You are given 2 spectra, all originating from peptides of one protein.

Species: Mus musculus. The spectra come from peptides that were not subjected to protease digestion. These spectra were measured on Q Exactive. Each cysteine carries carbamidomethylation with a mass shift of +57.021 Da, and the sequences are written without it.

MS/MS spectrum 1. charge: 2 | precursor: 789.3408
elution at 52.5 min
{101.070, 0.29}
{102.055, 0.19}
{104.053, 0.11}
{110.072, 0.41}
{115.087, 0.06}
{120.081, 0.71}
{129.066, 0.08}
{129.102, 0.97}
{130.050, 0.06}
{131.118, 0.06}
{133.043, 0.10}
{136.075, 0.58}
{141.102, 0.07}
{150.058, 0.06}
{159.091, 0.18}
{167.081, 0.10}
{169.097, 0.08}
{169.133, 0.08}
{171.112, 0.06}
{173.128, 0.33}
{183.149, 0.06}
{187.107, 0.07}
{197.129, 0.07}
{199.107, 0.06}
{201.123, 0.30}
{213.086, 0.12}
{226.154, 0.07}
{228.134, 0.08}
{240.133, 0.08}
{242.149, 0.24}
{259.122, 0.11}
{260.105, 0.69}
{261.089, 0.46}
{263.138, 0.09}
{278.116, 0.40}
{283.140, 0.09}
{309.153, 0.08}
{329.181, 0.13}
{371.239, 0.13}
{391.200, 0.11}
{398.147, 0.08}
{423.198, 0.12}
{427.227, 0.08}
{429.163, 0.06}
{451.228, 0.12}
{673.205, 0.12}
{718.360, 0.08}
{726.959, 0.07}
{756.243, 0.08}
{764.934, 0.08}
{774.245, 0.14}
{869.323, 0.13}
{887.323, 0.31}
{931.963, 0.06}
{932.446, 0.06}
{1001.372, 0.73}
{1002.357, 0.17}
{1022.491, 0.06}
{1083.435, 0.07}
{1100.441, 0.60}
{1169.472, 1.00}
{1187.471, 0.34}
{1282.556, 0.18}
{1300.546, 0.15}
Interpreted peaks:
  150.058 y1+ +M
  278.116 y2+ +Q
  391.200 y3+ +L
  261.089 b2+ +ME
  398.147 b3+ +H
  673.205 b5+ +CD
  774.245 b6+ +T
  887.323 b7+ +L
  1001.372 b8+ +N
  1100.441 b9+ +V
  1187.471 b10+ +S
  1300.546 b11+ +L
  260.105 y2-H2O+
  756.243 b6-H2O+
  869.323 b7-H2O+
  1083.435 b9-NH3+
  1169.472 b10-H2O+
  1282.556 b11-H2O+
  169.097 internal VS-H2O
  173.128 internal SL-CO
  187.107 internal VS
  201.123 internal SL
  228.134 internal LN
  242.149 internal LQ
  329.181 internal TLN
  101.070 Imm-Q
  102.055 Imm-E
  104.053 Imm-M
  110.072 Imm-H
  133.043 Imm-C(cam)
Putative peptide: MEHCDTLNVSLQM
Probability: 99%
Close rivals: none in contention

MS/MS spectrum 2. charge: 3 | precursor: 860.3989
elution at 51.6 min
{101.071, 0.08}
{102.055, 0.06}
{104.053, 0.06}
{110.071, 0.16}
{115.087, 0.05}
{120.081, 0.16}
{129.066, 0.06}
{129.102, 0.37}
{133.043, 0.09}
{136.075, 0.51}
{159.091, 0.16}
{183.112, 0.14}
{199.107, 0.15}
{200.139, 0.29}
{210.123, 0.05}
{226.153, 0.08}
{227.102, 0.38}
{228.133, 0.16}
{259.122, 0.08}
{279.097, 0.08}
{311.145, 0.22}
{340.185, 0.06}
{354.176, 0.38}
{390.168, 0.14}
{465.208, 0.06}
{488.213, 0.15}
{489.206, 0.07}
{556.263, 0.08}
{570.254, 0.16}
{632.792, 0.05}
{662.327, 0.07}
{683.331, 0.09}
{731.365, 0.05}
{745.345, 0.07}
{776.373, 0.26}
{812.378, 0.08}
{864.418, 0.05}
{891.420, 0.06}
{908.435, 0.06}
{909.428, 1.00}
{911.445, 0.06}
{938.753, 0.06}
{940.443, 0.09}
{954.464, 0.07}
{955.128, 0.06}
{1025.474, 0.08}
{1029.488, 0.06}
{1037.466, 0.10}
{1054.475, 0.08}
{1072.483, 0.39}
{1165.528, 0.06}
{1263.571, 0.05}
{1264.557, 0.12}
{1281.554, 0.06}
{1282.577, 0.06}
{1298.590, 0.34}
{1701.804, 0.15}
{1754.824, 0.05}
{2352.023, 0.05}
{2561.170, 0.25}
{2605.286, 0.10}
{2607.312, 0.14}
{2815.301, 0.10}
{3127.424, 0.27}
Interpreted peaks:
  129.066 y2++ +TH
  354.176 y3+ +P
  570.254 y5+ +SE
  683.331 y6+ +L
  812.378 y7+ +E
  909.428 y8+ +P
  1072.483 y9+ +Y
  1298.590 y11+ +PE
  1037.466 y17++
  2352.023 y19+ +YD
  228.133 b2+ +QV
  731.365 b6+
  1054.475 b8+ +YC
  465.208 y4-H2O+
  891.420 y8-H2O+
  210.123 b2-H2O+
  488.213 b4-H2O+
  489.206 b4-NH3+
  1263.571 b10-H2O+
  1264.557 b10-NH3+
  632.792 b10-NH3++
  745.345 b12-H2O++
  101.071 a1+
  200.139 a2+
  199.107 internal PT
  226.153 internal PK
  227.102 internal PE
  279.097 internal YD
  340.185 internal PEL
  556.263 internal PELSE
  662.327 internal PKYCL
  776.373 internal PKYCLN
  102.055 Imm-E
  110.071 Imm-H
  133.043 Imm-C(cam)
  136.075 Imm-Y
Putative peptide: QVYDPKYCLNPEYPELSEPTH
Probability: 99%
Close rivals: none in contention

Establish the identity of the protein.
Calponin-1 (Cnn1, Q08091).

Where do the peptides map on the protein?
MEHCDTLNVSLQM (235-247), QVYDPKYCLNPEYPELSEPTH (266-286).

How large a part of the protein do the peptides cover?
A total of 34 of 297 residues (11%).